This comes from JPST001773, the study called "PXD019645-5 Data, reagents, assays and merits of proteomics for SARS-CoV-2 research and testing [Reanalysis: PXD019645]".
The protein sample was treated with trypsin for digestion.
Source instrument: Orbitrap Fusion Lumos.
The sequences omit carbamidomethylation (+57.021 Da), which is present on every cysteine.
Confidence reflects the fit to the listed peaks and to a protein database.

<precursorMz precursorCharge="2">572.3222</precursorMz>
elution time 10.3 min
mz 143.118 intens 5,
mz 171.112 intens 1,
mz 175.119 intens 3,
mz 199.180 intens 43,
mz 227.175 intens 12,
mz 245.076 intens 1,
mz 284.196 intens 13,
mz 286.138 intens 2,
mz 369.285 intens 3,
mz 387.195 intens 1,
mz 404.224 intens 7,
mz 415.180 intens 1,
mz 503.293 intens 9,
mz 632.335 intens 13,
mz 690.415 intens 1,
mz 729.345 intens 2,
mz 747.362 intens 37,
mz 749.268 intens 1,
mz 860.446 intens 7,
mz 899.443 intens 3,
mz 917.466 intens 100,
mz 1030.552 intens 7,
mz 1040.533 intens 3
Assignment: LIGIDEVSAAR (99%)
Precursor mass error: +0.3 ppm | Intensity explained: 96% | Cleavages seen: 8 of 10 | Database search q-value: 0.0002 | Observed mass: 1142.630 Da | Residues the ladder does not order: S8-A10
Assigned peaks: y1 +R (175.119) | y4 +SAA (404.224) | y5 +V (503.293) | y6 +E (632.335) | y7 +D (747.362) | y8 +I (860.446) | y9 +G (917.466) | y10 +I (1030.552) | b2 +LI (227.175) | b3 +G (284.196) | y4-NH3 (387.195) | y7-H2O (729.345) | a2 (199.180) | int. IG-CO (143.118) | int. IG (171.112) | int. DE (245.076) | int. GID (286.138) | int. GIDE (415.180)